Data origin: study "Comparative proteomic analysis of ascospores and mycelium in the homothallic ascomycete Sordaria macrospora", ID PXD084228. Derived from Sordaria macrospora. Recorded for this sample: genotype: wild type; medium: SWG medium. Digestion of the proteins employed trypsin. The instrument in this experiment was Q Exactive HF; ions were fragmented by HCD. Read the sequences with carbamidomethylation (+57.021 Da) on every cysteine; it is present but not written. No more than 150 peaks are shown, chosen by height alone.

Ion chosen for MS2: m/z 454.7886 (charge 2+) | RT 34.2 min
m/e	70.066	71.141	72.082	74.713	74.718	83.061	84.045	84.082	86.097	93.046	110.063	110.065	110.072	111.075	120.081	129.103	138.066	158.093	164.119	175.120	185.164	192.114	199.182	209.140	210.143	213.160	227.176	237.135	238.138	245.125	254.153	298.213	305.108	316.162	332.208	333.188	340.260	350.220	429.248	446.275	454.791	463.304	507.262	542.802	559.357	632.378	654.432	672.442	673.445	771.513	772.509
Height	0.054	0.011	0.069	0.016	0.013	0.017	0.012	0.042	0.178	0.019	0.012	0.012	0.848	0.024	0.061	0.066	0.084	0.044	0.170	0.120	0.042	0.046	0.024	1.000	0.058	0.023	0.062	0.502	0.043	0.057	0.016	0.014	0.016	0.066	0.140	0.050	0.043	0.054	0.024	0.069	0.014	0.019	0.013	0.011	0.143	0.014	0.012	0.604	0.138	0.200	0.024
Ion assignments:
immonium V 72.082
immonium L/I 86.097
immonium H 110.072
immonium H isotope 111.075
y1-NH3 158.093
y1 175.120
internal VL-CO 185.164
internal LI-CO 199.182
a2 209.140
a2 isotope 210.143
internal VL 213.160
internal LI 227.176
b2 237.135
b2 isotope 238.138
y2-NH3 245.125
internal ILA 298.213
y3-NH3 316.162
b3-H2O 332.208
y3 333.188
internal LIL 340.260
b3 350.220
y4-NH3 429.248
y4 446.275
parent^2+ 454.791
b4 463.304
y5 559.357
y6-H2O 654.432
y6 672.442
y6 isotope 673.445
y7 771.513
y7 isotope 772.509
First choice: HVLILASR (99%)
Mods: none
Precursor error: +2.5 ppm
Explained intensity: 87%
Observed mass: 907.563 Da
Residues the ladder does not order: A6-S7